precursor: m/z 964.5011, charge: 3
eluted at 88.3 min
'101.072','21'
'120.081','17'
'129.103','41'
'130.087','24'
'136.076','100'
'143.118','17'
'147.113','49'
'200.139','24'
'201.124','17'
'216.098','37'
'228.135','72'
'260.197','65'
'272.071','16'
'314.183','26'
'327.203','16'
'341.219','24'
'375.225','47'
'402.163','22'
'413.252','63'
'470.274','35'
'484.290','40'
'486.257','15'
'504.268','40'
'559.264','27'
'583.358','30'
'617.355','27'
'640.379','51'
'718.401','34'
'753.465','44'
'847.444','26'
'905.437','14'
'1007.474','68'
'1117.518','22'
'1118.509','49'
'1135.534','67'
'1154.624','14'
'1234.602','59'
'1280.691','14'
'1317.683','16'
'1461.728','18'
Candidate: GLK(gg)AGVLSQADYLNLVQC(cam)ETLEDLK (confidence 98%)
PTMs: a diglycine remnant of ubiquitin on K3 and carbamidomethylation on C18
Molecular formula: C125H207N33O43S
Error: +2.4 ppm
Intensity explained: 94%
Bond coverage: 17 of 24
Taxon: Homo sapiens
Order not shown by the fragments: G1-K3, G5-V6, S8-D11, N14-L15
Assignments:
'101.072','21' Imm-Q
'120.081','17' unassigned
'129.103','41' y1-H2O
'130.087','24' y1-NH3
'136.076','100' Imm-Y
'143.118','17' a2
'147.113','49' y1
'200.139','24' int LN-CO
'201.124','17' int LS
'216.098','37' int SQ
'228.135','72' int LN
'260.197','65' y2
'272.071','16' unassigned
'314.183','26' int K(gg)A
'327.203','16' int NLV
'341.219','24' int LNL
'375.225','47' y3
'402.163','22' int SQAD
'413.252','63' b3
'470.274','35' int K(gg)AGV
'484.290','40' b4
'486.257','15' y4-H2O
'504.268','40' y4
'559.264','27' y9-H2O(2+)
'583.358','30' unassigned
'617.355','27' y5
'640.379','51' b6
'718.401','34' y6
'753.465','44' b7
'847.444','26' y7
'905.437','14' unassigned
'1007.474','68' y8
'1117.518','22' y9-H2O
'1118.509','49' y9-NH3
'1135.534','67' y9
'1154.624','14' b11
'1234.602','59' y10
'1280.691','14' unassigned
'1317.683','16' b12
'1461.728','18' y12

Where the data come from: The sample was taken from Homo sapiens. Sample details: strain: U2OS; material: cells; treatment: MG132 (proteasome inhibitor); dose: 10 µM; time: 4 h; medium: DMEM with 10% fetal bovine serum; extract: diGly (K-ε-GG) antibody enrichment; fraction: pool P1. For digestion, trypsin was used. MS/MS on Q Exactive, fragmentation by HCD.